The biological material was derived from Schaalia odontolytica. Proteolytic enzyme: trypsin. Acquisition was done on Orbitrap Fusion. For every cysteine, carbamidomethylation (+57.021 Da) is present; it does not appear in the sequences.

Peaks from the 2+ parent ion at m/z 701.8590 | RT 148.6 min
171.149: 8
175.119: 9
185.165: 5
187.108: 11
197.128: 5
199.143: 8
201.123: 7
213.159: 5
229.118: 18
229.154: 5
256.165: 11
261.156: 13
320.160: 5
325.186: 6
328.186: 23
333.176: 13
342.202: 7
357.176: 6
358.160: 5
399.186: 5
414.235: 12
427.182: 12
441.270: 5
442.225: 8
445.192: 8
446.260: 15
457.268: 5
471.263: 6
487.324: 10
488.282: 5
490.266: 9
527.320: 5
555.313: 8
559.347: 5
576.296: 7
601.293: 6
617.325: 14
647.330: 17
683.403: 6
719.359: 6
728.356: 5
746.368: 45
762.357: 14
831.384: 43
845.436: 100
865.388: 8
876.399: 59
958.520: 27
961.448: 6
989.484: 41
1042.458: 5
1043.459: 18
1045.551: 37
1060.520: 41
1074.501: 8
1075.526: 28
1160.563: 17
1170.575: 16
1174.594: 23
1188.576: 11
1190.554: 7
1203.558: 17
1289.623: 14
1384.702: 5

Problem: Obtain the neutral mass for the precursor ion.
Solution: Multiplying (m/z − 1.00728) by 2 gives a neutral mass of 1401.703 Da.

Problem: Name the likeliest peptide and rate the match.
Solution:
  LDESIVEEELAR - very strong, 99%

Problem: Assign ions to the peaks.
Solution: 175.12 [y(1)]; 201.12 [a(2)]; 229.12 [b(2)]; 342.20 [internal IVE]; 358.16 [b(3)]; 427.18 [b(4)-H2O]; 445.19 [b(4)]; 488.28 [y(4)]; 617.33 [y(5)]; 728.36 [y(6)-H2O]; 746.37 [y(6)]; 845.44 [y(7)]; 958.52 [y(8)]; 1045.55 [y(9)]; 1174.59 [y(10)]; 1289.62 [y(11)]